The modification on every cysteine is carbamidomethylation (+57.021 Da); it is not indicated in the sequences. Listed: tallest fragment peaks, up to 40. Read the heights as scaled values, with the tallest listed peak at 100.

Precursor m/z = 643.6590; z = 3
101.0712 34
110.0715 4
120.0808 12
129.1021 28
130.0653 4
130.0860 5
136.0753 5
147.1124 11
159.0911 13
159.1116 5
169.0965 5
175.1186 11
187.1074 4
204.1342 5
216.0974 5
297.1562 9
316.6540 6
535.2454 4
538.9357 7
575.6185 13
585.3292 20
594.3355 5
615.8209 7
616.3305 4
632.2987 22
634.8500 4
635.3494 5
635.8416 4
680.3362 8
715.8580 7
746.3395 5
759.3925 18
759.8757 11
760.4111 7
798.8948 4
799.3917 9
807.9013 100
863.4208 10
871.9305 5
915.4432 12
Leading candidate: VSQPSAEVWNENKERR (90%)
Modified residues: none | Intensity explained: 56% | Cleavages seen: 7 of 15 | Protein: Golgi-associated RAB2 interactor protein 3 (GARIN3, Q8TC56) | Position in protein: 417-432 | Species: Homo sapiens | Precursor neutral mass: 1927.955 Da | Stretches of unproven order: P4-S5, V8-R15
Peak identities:
101.0712 34 Imm-Q
110.0715 4 ?
120.0808 12 ?
129.1021 28 ?
130.0653 4 ?
130.0860 5 ?
136.0753 5 ?
147.1124 11 ?
159.0911 13 Imm-W
159.1116 5 a2
169.0965 5 b2-H2O
175.1186 11 y1
187.1074 4 b2
204.1342 5 ?
216.0974 5 int. SQ
297.1562 9 b3-H2O
316.6540 6 ?
535.2454 4 ?
538.9357 7 y13³⁺
575.6185 13 ?
585.3292 20 ?
594.3355 5 ?
615.8209 7 y9²⁺
616.3305 4 ?
632.2987 22 ?
634.8500 4 ?
635.3494 5 ?
635.8416 4 ?
680.3362 8 y10²⁺
715.8580 7 y11²⁺
746.3395 5 ?
759.3925 18 ?
759.8757 11 ?
760.4111 7 ?
798.8948 4 y13-H2O²⁺
799.3917 9 y13-NH3²⁺
807.9013 100 y13²⁺
863.4208 10 y14-NH3²⁺
871.9305 5 y14²⁺
915.4432 12 y15²⁺

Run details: Species: Homo sapiens. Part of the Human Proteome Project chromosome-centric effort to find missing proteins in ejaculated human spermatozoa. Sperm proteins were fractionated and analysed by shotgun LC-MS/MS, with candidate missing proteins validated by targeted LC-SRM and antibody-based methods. Sample conditions: material: ejaculated spermatozoa. The peptides come from proteins digested with trypsin. Fragmented using HCD.